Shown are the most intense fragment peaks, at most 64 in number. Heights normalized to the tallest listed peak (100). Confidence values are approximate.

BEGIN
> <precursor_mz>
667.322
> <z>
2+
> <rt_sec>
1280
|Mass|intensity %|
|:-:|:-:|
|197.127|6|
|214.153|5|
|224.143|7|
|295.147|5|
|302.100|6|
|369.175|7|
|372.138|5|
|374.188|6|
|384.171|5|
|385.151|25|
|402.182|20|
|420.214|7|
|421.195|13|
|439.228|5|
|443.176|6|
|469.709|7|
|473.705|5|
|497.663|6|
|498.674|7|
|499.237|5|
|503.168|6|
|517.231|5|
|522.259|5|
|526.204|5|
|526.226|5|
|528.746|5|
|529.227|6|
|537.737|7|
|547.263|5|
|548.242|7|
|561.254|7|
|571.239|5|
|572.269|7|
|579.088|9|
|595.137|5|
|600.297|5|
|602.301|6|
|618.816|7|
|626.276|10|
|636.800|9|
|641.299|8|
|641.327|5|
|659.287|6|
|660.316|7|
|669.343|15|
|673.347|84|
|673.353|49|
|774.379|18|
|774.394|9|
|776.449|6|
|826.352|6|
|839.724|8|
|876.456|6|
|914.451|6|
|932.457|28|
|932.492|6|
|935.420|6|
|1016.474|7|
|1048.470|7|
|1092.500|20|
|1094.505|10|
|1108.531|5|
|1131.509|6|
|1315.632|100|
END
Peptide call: QLC[+57.0215]GTTPC[+57.0215]QLR
Reliability: 0.80
Also possible: other - 0.20
Neutral mass: 1332.629 Da
Annotated peaks: 673.347: y(5), 932.457: y(8), 385.151: b(3)-NH3, 402.182: b(3), 1092.500: y(9), 774.394: y(6), 224.143: b(2)-H2O, 374.188: a(3), 914.451: y(8)-H2O, 384.171: b(3)-H2O, 214.153: a(2), 499.237: int. PC[+57.0215]QL

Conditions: organism=Caulobacter vibrioides NA1000. Sample conditions: strain: NA1000; medium: PYE. The protease used was trypsin. The instrument in this experiment was timsTOF Pro.